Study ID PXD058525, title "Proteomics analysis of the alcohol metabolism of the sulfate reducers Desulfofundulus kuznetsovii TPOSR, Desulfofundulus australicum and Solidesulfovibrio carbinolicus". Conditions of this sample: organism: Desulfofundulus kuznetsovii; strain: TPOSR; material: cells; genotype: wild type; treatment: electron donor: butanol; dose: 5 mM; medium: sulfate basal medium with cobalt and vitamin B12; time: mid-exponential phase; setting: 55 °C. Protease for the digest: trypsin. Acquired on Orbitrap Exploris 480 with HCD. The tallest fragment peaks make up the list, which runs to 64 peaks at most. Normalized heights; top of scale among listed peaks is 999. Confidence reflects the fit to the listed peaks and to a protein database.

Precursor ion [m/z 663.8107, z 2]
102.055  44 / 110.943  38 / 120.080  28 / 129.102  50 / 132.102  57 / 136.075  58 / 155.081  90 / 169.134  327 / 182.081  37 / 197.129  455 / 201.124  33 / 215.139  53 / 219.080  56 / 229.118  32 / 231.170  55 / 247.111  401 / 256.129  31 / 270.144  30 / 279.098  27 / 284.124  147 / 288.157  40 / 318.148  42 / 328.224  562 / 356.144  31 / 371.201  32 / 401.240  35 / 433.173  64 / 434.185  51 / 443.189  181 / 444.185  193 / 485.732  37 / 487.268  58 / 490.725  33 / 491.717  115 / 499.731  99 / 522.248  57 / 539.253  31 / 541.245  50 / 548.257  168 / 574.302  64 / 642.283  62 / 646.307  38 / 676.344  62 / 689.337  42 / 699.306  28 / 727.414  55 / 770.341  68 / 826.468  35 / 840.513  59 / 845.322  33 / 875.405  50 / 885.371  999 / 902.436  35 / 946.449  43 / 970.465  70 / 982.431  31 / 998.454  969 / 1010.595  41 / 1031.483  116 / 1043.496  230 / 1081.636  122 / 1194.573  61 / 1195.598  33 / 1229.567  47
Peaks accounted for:
487.268	y4
574.302	y5
689.337	y6
875.405	y7
946.449	y8
1043.496	y9
522.248	y9^2+
1229.567	y11
155.081	b2
284.124	b3
129.102	y1-H2O
256.129	a3
102.055	imm(E)
Best hit: PGEPAWDSPWGK (confidence 0.90)
Monoisotopic mass: 1325.6041 Da; Precursor error: +2.1 ppm; Intensity explained: 13%; Bonds covered: 8 of 11; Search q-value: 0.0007